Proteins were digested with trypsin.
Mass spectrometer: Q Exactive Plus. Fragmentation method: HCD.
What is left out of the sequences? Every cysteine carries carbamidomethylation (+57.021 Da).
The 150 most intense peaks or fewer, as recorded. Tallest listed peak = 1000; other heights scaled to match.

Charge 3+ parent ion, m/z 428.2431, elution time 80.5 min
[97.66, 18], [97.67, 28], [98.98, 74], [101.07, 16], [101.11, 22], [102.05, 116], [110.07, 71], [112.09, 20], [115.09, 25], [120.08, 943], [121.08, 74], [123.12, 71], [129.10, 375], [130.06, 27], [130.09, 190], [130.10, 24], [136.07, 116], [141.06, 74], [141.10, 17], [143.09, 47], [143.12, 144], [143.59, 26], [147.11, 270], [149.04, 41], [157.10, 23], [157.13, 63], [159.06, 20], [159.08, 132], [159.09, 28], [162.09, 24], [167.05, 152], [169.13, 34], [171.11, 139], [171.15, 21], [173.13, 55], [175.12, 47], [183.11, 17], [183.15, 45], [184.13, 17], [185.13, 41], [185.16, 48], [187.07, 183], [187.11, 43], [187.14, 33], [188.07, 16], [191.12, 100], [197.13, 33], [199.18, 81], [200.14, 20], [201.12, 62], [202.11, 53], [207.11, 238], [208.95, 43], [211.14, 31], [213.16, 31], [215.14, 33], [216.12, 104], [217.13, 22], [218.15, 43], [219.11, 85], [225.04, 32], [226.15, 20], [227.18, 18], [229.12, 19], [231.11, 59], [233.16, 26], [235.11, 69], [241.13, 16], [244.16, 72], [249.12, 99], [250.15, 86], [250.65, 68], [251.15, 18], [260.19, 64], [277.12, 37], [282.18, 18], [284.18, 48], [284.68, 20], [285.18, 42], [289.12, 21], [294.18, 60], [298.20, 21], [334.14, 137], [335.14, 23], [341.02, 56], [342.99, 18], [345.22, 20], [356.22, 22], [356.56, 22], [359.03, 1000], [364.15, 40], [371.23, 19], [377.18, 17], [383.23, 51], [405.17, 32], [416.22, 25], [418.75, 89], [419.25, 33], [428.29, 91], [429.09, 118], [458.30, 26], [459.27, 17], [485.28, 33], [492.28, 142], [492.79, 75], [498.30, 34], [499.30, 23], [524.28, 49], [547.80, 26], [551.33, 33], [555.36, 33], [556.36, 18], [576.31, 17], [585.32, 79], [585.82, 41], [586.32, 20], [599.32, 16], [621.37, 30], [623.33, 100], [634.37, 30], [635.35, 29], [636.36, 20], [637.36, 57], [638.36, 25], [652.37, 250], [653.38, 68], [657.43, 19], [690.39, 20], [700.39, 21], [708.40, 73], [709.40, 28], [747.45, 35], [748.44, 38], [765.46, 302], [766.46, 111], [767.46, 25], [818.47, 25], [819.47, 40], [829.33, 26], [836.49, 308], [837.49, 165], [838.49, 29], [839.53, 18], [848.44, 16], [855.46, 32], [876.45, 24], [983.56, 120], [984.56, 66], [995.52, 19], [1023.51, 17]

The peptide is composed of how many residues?
It contains 11 residues.

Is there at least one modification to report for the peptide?
No, none to report.

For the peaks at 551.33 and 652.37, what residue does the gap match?
With a residue mass of 101.05, threonine (T) matches the gap of 101.04.

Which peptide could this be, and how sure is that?
  LGEFALTRTFK | 99%

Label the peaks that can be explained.
imm. F (120.08), y1-H2O (129.10), y7 (836.49), y6 (765.46), y1 (147.11), y5 (652.37), y1-NH3 (130.09), y7 13C (837.49), a2 (143.12), y8++ (492.28), b2 (171.11), int. GEF (334.14), y8 (983.56), imm. E (102.05), y6 13C (766.46), y7++ (418.75), y10++ (585.32), y8++ 13C (492.79), imm. F 13C (121.08), y5 13C (653.38), y8 13C (984.56), y2 (294.18), y6++ (383.23), y10++ 13C (585.82), y7-NH3 (819.47), y6-H2O (747.45), y4 (551.33), y7++ 13C (419.25), int. GEFA (405.17), y5-H2O (634.37), y5-NH3 (635.35), y9-H2O++ (547.80), y6 13C2 (767.46), y1-H2O 13C (130.10), int. GEF 13C (335.14), imm. K (101.11), y10++ 13C2 (586.32), y5-NH3 13C (636.36), imm. R-NH3 (112.09), y10-H2O++ (576.31)

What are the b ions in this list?
b2.

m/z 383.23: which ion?
m/z 383.23, ion y6++, the last 6 residues (LTRTFK), charge 2+.